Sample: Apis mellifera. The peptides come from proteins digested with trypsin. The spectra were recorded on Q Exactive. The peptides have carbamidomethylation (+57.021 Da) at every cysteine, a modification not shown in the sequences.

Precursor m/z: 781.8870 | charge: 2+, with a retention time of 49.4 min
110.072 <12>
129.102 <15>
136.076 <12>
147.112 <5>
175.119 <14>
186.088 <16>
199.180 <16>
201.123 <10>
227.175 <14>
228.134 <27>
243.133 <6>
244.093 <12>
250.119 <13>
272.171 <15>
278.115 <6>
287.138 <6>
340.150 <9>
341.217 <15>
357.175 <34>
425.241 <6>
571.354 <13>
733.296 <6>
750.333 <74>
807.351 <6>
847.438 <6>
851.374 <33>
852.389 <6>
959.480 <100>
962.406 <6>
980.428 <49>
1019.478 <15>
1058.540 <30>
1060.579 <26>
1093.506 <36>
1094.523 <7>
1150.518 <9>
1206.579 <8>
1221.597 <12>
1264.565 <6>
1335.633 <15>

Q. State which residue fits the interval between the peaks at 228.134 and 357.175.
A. The spacing of 129.041 matches glutamate (E), whose residue mass is 129.043.

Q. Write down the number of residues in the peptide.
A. Number of residues: 13.

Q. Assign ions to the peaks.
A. {"175.119": "y1", "199.180": "internal-LL-CO", "227.175": "internal-LL", "228.134": "b2", "243.133": "internal-EL", "244.093": "internal-NE", "340.150": "b3-NH3", "357.175": "b3", "733.296": "y6-NH3", "750.333": "y6", "851.374": "y7", "962.406": "y8-H2O", "980.428": "y8", "1093.506": "y9", "1206.579": "y10", "1335.633": "y11"}

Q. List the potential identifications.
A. LNELLETPGFCNR
Conf.: 0.99

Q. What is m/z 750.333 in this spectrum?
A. m/z 750.333 is identified as y6, representing the last 6 residues (PGFCNR), charge 1+.

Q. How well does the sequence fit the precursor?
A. Calc. m/z 781.8852, error +2.3 ppm.

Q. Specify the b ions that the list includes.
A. b2 and b3.

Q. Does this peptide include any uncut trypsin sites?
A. None.